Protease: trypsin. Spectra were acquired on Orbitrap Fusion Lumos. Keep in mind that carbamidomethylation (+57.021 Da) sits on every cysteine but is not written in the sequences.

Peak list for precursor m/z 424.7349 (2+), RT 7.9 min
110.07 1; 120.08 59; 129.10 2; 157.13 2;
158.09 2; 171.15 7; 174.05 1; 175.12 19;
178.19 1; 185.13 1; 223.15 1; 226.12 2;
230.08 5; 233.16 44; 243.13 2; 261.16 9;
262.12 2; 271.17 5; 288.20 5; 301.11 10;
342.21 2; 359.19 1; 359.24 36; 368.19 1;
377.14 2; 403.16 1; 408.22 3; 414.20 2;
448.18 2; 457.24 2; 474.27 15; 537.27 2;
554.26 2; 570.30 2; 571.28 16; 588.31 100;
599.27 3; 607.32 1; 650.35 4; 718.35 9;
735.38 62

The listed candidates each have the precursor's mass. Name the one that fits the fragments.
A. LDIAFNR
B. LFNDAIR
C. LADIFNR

Select B (LFNDAIR). b and y ions that find a matching peak: 3 for A, 8 for B and 4 for C.

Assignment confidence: 0.99
Interpreted peaks: y5 = 588.31 | y6 = 735.38 | imm(F) = 120.08 | a2 = 233.16 | y3 = 359.24 | y1 = 175.12 | y5-NH3 = 571.28 | y4 = 474.27 | NDA internal = 301.11 | y6-NH3 = 718.35 | b2 = 261.16 | ND internal = 230.08 | y2 = 288.20 | y2-NH3 = 271.17 | FN internal = 262.12 | y1-NH3 = 158.09 | FNDA internal = 448.18 | y3-NH3 = 342.21 | FND internal = 377.14 | y5-H2O = 570.30 | y4-NH3 = 457.24 | AI-CO internal = 157.13 | NDAI internal = 414.20 | AI internal = 185.13 | y6++ = 368.19